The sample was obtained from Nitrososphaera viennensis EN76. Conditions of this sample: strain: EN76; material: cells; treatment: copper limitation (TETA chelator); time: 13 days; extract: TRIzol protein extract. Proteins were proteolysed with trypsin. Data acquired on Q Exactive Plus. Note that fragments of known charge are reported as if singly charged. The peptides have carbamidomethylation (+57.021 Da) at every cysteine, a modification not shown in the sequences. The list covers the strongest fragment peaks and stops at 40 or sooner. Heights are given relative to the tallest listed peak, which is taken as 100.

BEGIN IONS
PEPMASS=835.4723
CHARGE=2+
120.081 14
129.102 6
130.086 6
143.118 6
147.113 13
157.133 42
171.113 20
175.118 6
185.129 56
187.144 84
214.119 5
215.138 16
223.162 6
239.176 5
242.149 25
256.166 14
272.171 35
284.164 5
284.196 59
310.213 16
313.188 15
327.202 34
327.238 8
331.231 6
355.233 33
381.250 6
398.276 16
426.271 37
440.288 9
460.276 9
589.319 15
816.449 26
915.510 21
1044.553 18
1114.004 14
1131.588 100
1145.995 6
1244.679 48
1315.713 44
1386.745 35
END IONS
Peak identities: y1 +K = 147.113, y3 +AL = 331.231, y4 +E = 460.276, y5 +E = 589.319, y7 +NI = 816.449, y8 +V = 915.510, y9 +E = 1044.553, y10 +S = 1131.588, y11 +L = 1244.679, y12 +A = 1315.713, y13 +A = 1386.745, b2 +AL = 185.129, b3 +V = 284.196, b4 +A = 355.233, b5 +A = 426.271, y1-18 = 129.102, y1-17 = 130.086, a2 = 157.133, a4 = 327.238, a5 = 398.276, int VA-28 = 143.118, int VA = 171.113, int VN = 214.119, int VAA = 242.149, int AAL = 256.166, int VNI = 327.202
Top hit: ALVAALSEVNIEEALK
Conf.: 0.99
Mods: none
Molecular formula: C74H128N18O25
Mass error: +0.1 ppm
Matched intensity: 75%
Cleavages seen: 12 of 15
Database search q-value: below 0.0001
Species: Nitrososphaera viennensis
Order not shown by the fragments: A1-L2, N10-I11, A14-L15